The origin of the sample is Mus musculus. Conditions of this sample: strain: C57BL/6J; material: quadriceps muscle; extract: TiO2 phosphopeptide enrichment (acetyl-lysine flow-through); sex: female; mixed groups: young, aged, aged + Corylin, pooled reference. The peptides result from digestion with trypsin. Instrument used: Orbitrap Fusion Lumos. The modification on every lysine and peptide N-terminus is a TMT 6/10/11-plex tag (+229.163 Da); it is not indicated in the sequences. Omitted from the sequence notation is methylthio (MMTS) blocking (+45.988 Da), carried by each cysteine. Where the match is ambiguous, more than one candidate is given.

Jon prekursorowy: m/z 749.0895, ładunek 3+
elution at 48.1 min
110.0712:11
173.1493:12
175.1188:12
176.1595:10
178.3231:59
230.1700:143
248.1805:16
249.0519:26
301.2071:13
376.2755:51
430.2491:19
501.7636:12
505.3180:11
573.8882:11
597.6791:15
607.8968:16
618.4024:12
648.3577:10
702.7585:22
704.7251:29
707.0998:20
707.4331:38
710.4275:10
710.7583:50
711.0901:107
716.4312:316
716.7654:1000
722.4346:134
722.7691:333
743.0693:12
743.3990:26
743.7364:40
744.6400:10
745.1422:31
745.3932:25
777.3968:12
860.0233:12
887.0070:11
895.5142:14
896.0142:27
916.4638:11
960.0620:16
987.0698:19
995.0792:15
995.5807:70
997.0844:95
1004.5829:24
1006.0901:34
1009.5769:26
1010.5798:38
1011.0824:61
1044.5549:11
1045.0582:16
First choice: AEFAERS[+79.9663]VAKLEK
Confidence: 0.99
Modified residues: phosphorylation on S7
Elemental formula: C89[13C]12H169N21[15N]3O30P
Monoisotopic mass: 2244.2488 Da
Backbone bonds with an ion: 7 of 12
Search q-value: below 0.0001
Neutral mass: 2244.247 Da
Order not fixed by the main ion series: F3-A4, R6-K10
Marked peaks: [(376.2755, "y1+"), (505.3180, "y2+"), (618.4024, "y3+"), (301.2071, "b1+"), (430.2491, "b2+"), (648.3577, "b4+"), (777.3968, "b5+"), (607.8968, "y7-H3PO4++"), (916.4638, "b6-NH3+"), (501.7636, "b7-H3PO4++"), (716.4312, "prec-H3PO4+++"), (230.1700, "intact tag")]